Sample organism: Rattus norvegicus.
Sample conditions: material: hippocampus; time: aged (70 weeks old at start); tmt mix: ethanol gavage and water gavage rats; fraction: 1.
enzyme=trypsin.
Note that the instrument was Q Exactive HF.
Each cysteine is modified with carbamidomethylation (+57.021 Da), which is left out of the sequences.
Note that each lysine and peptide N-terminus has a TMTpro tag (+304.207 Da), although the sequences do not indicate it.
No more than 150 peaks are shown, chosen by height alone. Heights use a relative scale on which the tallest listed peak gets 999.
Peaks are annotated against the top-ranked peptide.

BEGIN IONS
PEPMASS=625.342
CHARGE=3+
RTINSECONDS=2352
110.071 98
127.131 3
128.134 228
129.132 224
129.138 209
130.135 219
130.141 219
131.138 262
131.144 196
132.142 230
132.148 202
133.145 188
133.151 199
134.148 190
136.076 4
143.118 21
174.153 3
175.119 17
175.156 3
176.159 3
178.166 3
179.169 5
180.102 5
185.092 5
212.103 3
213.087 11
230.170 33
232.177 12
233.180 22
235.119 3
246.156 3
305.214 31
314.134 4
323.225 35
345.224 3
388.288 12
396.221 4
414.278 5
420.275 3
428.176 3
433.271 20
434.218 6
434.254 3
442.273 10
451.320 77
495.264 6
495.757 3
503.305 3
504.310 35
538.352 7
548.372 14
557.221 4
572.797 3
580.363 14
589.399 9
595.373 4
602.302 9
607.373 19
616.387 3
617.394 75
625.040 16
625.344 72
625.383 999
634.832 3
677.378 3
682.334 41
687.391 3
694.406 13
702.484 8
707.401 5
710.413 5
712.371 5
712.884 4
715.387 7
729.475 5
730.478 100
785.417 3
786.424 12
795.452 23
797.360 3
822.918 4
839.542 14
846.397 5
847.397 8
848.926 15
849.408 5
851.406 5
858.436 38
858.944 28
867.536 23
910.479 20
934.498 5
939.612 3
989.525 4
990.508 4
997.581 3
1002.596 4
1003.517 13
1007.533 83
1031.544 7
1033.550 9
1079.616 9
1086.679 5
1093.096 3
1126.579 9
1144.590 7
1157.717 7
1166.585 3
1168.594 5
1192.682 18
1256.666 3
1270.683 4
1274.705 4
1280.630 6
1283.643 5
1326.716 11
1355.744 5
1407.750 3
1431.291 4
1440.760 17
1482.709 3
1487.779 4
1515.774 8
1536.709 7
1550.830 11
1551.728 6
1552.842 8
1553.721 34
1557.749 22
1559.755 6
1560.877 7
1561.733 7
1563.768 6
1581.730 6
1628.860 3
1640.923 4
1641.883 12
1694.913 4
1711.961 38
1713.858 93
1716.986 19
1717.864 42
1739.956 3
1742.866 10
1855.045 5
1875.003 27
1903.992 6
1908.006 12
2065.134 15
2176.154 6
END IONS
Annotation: 175.119 -> y1 +R, 246.156 -> y2 +A, 682.334 -> y5 +YCI, 797.360 -> y6 +D, 1326.716 -> y8 +PK, 1440.760 -> y9 +N, 434.254 -> b1 +E, 1192.682 -> b5, 1355.744 -> b6 +Y, 1515.774 -> b7 +C, 1628.860 -> b8 +I, 712.371 -> y9-NH3++, 1487.779 -> a7, 625.344 -> precursor+++, 136.076 -> imm Y, 305.214 -> intact tag, 127.131 -> tag reporter, 128.134 -> tag reporter, 129.132 -> tag reporter, 129.138 -> tag reporter, 130.135 -> tag reporter, 130.141 -> tag reporter, 131.138 -> tag reporter, 131.144 -> tag reporter, 132.142 -> tag reporter, 132.148 -> tag reporter, 133.145 -> tag reporter, 133.151 -> tag reporter, 134.148 -> tag reporter
Peptide call: ENPKDYCIAR [highly likely, 90%]
PTMs: only the fixed ones | Calculated mass: 1873.0013 Da | Matched intensity: 52%